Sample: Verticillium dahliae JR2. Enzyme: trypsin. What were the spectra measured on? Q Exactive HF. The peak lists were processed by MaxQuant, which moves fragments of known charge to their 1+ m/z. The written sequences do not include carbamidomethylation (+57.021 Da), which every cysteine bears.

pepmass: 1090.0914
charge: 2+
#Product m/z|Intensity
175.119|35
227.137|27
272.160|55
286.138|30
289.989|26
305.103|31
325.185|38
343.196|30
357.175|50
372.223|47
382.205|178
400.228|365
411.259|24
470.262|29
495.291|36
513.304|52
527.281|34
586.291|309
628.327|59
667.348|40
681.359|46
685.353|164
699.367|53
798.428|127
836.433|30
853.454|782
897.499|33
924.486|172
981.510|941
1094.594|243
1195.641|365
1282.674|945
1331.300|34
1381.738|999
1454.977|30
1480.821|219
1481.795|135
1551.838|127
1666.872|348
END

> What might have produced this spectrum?
1. SALAGIDAVVSTLGAPAVGEPQR	99%

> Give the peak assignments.
- y1 +R, 175.119
- y3 +PQ, 400.228
- y5 +GE, 586.291
- y6 +V, 685.353
- y8 +PA, 853.454
- y9 +A, 924.486
- y10 +G, 981.510
- y11 +L, 1094.594
- y12 +T, 1195.641
- y13 +S, 1282.674
- y14 +V, 1381.738
- y15 +V, 1480.821
- y16 +A, 1551.838
- y17 +D, 1666.872
- b3 +SAL, 272.160
- b4 +A, 343.196
- b6 +GI, 513.304
- b7 +D, 628.327
- b8 +A, 699.367
- b9 +V, 798.428
- b10 +V, 897.499
- y6-H2O, 667.348
- y8-NH3, 836.433
- b4-H2O, 325.185
- b5-H2O, 382.205
- b6-H2O, 495.291
- b8-H2O, 681.359
- int(GID), 286.138
- int(AGID), 357.175

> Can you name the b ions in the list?
b3, b4, b6, b7, b8, b9 and b10.

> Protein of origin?
NmrA-like domain-containing protein (BJF96_g5668, A0AA45ALQ7), residues 64 to 86 (other genes whose proteins hold it: 1).

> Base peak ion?
The ion at m/z 1381.738 is y14, corresponding to the last 14 residues (VSTLGAPAVGEPQR), charge 1+.